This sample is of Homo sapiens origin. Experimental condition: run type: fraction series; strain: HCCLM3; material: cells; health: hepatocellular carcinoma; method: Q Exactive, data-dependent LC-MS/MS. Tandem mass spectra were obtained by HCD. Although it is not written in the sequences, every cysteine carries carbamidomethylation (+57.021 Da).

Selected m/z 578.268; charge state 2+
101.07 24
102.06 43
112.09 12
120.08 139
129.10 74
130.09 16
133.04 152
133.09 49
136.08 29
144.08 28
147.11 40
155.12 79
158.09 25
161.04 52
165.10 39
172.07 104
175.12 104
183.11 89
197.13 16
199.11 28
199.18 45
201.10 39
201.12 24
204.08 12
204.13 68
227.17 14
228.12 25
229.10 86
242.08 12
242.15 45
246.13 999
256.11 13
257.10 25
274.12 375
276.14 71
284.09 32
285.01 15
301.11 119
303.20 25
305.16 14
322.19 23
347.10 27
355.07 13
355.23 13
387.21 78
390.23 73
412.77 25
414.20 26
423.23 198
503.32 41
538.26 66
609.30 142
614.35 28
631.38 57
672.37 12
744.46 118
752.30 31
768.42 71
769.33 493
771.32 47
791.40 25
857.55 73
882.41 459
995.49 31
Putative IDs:
* CLICADTFR, 99%
Mods: only the fixed ones; Chemical formula: C48H78N14O15S2; Bonds covered: 8 of 8; From protein: Signal recognition particle subunit SRP54 (SRP54, P61011); Location: 133-141; Residues the ladder does not order: none
Peaks accounted for: y1 175.12 | y2 322.19 | y3 423.23 | y4 538.26 | y5 609.30 | y6 769.33 | y7 882.41 | y8 995.49 | b2 274.12 | b3 387.21 | y1-NH3 158.09 | y6-NH3 752.30 | b2-H2O 256.11 | a1 133.04 | a2 246.13 | LI-CO internal 199.18 | LI internal 227.17 | CAD internal 347.10 | R-NH3 immonium 112.09 | F immonium 120.08